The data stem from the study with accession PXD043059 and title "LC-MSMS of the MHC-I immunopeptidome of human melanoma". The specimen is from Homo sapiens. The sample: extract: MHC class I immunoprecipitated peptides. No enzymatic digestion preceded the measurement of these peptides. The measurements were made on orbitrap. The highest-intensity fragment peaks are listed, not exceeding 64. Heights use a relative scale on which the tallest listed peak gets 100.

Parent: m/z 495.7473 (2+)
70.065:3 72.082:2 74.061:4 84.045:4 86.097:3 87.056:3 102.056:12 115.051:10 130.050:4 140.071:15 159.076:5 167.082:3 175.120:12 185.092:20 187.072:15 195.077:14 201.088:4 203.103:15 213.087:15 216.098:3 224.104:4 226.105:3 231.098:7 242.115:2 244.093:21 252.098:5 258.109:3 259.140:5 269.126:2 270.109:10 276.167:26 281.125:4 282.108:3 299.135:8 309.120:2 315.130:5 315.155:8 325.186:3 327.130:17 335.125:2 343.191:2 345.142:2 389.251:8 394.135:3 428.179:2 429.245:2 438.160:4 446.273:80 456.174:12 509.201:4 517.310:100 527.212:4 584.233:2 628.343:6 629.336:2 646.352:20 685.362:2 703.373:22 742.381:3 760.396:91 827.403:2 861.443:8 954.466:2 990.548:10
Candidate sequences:
  ETGGEAGITR: 0.99
Mods: none
Error: +2.3 ppm
Share of listed intensity explained: 81%
Backbone bonds with an ion: 9 of 9
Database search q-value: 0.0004
Source protein: Zinc finger CCCH-type antiviral protein 1 (ZC3HAV1, Q7Z2W4)
Residues: 53-62
Species: Homo sapiens
Precursor neutral mass: 989.480 Da
Ions assigned: [(74.061, "imm(T)"), (84.045, "imm(E-H2O)"), (86.097, "imm(L/I)"), (87.056, "GG-CO internal"), (102.056, "a1"), (115.051, "GG internal"), (159.076, "TG internal"), (175.120, "y1"), (187.072, "GE internal"), (201.088, "EA internal"), (203.103, "a2"), (213.087, "b2-H2O"), (216.098, "TGG internal"), (231.098, "b2"), (244.093, "GGE internal"), (258.109, "GEA internal"), (259.140, "y2-NH3"), (270.109, "b3-H2O"), (276.167, "y2"), (315.130, "GGEA internal"), (327.130, "b4-H2O"), (345.142, "b4"), (389.251, "y3"), (429.245, "y4-NH3"), (446.273, "y4"), (456.174, "b5-H2O"), (517.310, "y5"), (527.212, "b6-H2O"), (584.233, "b7-H2O"), (628.343, "y6-H2O"), (646.352, "y6"), (685.362, "y7-H2O"), (703.373, "y7"), (742.381, "y8-H2O"), (760.396, "y8"), (861.443, "y9")]